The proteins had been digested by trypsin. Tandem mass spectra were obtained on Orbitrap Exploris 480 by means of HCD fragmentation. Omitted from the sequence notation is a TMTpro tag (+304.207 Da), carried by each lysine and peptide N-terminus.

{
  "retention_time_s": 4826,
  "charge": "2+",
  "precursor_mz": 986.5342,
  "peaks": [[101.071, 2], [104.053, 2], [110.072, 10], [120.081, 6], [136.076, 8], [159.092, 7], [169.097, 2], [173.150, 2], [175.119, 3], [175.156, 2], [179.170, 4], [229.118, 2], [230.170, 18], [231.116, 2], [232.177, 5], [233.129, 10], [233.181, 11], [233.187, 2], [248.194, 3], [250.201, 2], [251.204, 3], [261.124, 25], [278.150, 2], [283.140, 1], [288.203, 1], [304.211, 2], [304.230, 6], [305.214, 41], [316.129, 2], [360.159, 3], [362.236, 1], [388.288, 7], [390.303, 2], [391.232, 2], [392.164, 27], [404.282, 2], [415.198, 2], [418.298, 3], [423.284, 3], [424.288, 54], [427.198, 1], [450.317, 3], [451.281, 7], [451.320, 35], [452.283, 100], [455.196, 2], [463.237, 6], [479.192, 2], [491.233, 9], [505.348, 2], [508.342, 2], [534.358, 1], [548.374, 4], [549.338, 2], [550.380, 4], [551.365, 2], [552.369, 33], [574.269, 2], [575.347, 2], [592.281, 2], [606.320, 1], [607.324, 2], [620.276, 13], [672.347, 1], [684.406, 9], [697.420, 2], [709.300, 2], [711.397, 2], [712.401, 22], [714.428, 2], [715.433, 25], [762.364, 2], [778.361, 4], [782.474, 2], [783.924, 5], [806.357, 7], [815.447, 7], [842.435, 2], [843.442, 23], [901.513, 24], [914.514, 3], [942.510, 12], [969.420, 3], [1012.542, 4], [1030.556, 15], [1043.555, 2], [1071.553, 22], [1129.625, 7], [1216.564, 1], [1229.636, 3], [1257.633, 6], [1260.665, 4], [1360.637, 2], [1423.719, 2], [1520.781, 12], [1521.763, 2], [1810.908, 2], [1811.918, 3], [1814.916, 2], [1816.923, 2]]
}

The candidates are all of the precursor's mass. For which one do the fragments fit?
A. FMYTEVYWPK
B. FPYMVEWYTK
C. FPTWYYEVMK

FPYMVEWYTK (B). b and y ion matches: 5 for A, 16 for B and 6 for C.

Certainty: 0.99
Assignments: {"immonium M": 104.053, "immonium F": 120.081, "immonium Y": 136.076, "immonium W": 159.092, "internal VE": 229.118, "internal MV": 231.116, "internal PY-CO": 233.129, "internal PY": 261.124, "whole tag": 305.214, "internal EW": 316.129, "internal MVE": 360.159, "internal PYM": 392.164, "internal VEW": 415.198, "a1": 424.288, "y1": 451.320, "b1": 452.283, "internal EWY": 479.192, "internal PYMV": 491.233, "y2-H2O": 534.358, "b2": 549.338, "y2": 552.369, "internal PYMVE": 620.276, "a3": 684.406, "y3-H2O": 697.420, "b3": 712.401, "y3": 715.433, "internal PYMVEW": 806.357, "a4": 815.447, "b4": 843.442, "y4": 901.513, "a5": 914.514, "b5": 942.510, "y5-H2O": 1012.542, "y5": 1030.556, "a6": 1043.555, "b6": 1071.553, "y6": 1129.625, "a7": 1229.636, "b7": 1257.633, "y7": 1260.665, "y8": 1423.719, "y9": 1520.781}